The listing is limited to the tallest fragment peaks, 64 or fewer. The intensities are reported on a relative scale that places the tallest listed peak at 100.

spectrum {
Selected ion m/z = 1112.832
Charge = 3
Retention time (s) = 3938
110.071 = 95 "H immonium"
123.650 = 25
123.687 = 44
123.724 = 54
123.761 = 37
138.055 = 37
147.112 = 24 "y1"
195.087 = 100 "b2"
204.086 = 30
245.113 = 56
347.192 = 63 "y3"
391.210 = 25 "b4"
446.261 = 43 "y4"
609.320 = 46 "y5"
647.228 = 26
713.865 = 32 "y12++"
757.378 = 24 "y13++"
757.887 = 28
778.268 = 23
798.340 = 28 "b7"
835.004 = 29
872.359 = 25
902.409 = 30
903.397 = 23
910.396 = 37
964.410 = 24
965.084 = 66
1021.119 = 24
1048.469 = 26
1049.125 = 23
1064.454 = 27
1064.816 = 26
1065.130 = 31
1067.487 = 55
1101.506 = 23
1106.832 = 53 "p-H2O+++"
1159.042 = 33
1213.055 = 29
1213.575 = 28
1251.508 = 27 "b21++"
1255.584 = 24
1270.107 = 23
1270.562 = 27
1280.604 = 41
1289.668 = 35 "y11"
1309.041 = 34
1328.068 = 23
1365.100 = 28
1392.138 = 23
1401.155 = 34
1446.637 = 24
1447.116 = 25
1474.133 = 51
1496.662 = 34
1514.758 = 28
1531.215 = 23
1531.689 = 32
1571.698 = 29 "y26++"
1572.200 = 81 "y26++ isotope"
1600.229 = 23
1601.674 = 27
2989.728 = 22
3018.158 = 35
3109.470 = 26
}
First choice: HGPVYEDDC(cam)FGC(cam)LSWSHSETHLLYVAEK
Conf.: fairly high
Modified residues: carbamidomethylation on C9 and carbamidomethylation on C12 | Chemical formula: C148H210N38O47S2 | Calculated monoisotopic mass: 3335.4652 Da | Bonds covered: 11 of 27 | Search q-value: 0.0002 | Species: Mus musculus | Residues the ladder does not order: H1-G2, P3-V4, Y5-D7, D8-W15, S18-H21, A26-E27

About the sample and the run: Biological source: Mus musculus. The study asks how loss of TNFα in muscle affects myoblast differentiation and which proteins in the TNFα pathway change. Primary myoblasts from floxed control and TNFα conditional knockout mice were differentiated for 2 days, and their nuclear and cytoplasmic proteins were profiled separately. Sample conditions: material: primary myoblasts; genotype: floxed control (Tnf flox); time: 2 days differentiation; extract: cytoplasmic protein fraction. Digested with trypsin. The instrument was Orbitrap Exploris 480, and the fragmentation method was HCD.